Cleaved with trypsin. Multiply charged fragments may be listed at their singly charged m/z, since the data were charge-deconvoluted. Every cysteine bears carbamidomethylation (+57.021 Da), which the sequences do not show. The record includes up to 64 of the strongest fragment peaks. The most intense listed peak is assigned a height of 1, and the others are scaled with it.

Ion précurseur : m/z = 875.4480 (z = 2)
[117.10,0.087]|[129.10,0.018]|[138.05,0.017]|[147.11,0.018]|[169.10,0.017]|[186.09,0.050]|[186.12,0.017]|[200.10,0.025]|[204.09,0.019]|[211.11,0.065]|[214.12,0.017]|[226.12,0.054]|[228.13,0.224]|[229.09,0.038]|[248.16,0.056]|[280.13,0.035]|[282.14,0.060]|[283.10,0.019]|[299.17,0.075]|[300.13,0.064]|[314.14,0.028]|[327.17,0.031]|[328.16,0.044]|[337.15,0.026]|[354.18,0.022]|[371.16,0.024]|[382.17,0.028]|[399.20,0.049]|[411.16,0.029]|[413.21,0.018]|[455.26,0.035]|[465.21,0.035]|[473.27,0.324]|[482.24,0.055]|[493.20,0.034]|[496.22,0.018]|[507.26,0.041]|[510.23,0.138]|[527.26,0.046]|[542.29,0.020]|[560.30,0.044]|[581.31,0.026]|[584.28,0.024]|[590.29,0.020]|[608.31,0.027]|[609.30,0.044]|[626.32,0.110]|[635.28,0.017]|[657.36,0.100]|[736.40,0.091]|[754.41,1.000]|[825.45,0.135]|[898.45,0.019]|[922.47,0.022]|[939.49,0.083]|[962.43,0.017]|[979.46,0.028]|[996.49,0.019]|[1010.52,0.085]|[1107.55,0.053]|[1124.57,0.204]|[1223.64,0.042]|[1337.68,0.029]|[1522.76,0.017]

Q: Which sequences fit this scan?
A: VQANNVNANAPPSPQTK
Chance of being right: 0.99

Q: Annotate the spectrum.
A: [(147.11, "y1"), (248.16, "y2"), (473.27, "y4"), (560.30, "y5"), (657.36, "y6"), (754.41, "y7"), (825.45, "y8"), (939.49, "y9"), (1010.52, "y10"), (1124.57, "y11"), (1223.64, "y12"), (1337.68, "y13"), (1522.76, "y15"), (228.13, "b2"), (299.17, "b3"), (413.21, "b4"), (527.26, "b5"), (996.49, "b10"), (129.10, "y1-H2O"), (455.26, "y4-H2O"), (542.29, "y5-H2O"), (736.40, "y7-H2O"), (922.47, "y9-NH3"), (1107.55, "y11-NH3"), (211.11, "b2-NH3"), (282.14, "b3-NH3"), (510.23, "b5-NH3"), (608.31, "b6-H2O"), (609.30, "b6-NH3"), (979.46, "b10-NH3"), (169.10, "int. AP"), (186.09, "int. AN"), (186.12, "int. NV-CO"), (200.10, "int. QA"), (214.12, "int. NV"), (226.12, "int. PQ"), (229.09, "int. NN"), (300.13, "int. ANN"), (314.14, "int. QAN"), (327.17, "int. PQT"), (328.16, "int. NNV"), (354.18, "int. ANAP"), (371.16, "int. NANA"), (399.20, "int. ANNV"), (507.26, "int. PPSPQ")]